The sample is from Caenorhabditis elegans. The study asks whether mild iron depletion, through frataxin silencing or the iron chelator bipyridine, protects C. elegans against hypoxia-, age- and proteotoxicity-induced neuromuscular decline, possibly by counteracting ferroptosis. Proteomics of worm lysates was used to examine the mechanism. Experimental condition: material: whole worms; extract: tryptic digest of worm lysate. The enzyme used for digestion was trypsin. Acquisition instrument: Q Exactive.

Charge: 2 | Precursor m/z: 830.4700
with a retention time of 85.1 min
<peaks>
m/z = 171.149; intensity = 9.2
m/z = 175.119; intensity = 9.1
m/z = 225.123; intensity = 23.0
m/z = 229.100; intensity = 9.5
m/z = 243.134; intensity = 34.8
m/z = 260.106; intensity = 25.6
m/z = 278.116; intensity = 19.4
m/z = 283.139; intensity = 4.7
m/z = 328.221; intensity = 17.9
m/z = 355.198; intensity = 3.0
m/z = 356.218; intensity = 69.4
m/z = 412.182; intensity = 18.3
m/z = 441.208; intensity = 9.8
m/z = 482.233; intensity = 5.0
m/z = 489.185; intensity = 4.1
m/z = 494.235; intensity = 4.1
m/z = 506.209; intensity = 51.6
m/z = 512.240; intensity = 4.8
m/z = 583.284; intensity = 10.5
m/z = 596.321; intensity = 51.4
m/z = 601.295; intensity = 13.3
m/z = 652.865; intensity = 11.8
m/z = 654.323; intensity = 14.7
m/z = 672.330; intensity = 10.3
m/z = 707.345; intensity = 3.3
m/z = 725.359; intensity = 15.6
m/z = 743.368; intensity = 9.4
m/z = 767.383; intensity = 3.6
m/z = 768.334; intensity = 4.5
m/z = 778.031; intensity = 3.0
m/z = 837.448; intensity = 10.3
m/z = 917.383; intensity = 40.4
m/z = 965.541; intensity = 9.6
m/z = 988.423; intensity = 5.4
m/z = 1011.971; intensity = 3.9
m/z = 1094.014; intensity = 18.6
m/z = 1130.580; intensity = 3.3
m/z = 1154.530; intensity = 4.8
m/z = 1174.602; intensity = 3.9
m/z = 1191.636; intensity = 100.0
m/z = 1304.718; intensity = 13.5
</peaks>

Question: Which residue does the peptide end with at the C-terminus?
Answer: Arginine (R).

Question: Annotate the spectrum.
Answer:
175.119	y1
225.123	b2-H2O
243.134	b2
328.221	a3
355.198	internal-PEK
356.218	b3
596.321	y9++
652.865	y10++
767.383	internal-PEKFQH
837.448	y6
965.541	y7
1174.602	y9-NH3
1191.636	y9
1304.718	y10

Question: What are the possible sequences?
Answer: [Acetyl]-SLIIPEKFQHIHR (confidence 99%)

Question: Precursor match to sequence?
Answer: Calculation gives m/z 830.4701, hence an error of -0.1 ppm.